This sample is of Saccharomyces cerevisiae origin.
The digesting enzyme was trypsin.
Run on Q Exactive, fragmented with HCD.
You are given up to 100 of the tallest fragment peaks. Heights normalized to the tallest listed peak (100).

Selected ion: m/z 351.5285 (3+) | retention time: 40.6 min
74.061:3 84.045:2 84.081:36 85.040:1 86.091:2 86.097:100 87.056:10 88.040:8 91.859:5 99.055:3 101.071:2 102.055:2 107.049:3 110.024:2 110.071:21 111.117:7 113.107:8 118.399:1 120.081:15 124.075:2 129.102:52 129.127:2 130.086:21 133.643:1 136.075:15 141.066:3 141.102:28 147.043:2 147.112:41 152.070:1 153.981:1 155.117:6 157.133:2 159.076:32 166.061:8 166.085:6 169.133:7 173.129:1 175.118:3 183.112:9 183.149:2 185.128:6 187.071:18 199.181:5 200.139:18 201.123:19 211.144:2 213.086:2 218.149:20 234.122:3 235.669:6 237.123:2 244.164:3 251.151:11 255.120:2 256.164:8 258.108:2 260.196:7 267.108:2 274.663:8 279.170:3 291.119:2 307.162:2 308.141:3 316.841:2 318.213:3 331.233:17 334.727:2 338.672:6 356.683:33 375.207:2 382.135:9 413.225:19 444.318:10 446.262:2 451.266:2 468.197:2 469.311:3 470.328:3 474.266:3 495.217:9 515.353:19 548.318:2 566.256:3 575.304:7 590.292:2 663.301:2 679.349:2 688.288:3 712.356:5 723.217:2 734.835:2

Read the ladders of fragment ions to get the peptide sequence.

For precursor m/z 351.5285 and charge 3+: neutral mass 1051.564 Da.

y series from the C-terminal end, starting value H2O + H+ (19.018):
y1 147.112: +128.094 = K
y2 218.149: +71.037 = A
y3 331.233: +113.084 = L/I
y4 446.262: +115.029 = D
y5 575.304: +129.042 = E
y6 712.356: +137.052 = H
The whole peptide (MH+) lies 340.21 above the last y ion, matching a stretch that the mass alone does not identify

Combined: <gap 340.21>HEDLAK. These steps give only the mass of each gap. Read L as L or I.

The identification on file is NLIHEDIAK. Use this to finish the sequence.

NLI accounts for the 340.21 gap (calc. 340.211).
Total: 1051.566 Da calculated, 1051.564 Da from the precursor.

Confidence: high
Fragment matches:
147.11 y1
74.06 y1^2+
218.15 y2
331.23 y3
446.26 y4
575.30 y5
712.36 y6
356.68 y6^2+
413.23 y7^2+
129.10 y1-H2O
130.09 y1-NH3
201.12 y2-NH3
590.29 b5-NH3
87.06 a1
200.14 a2
157.13 internal IA-CO
185.13 internal IA
251.15 internal IH
267.11 internal HE
382.14 internal HED
495.22 internal IHED
84.05 imm E-H2O
84.08 imm K-NH3
86.10 imm L/I
88.04 imm D
102.06 imm E
110.07 imm H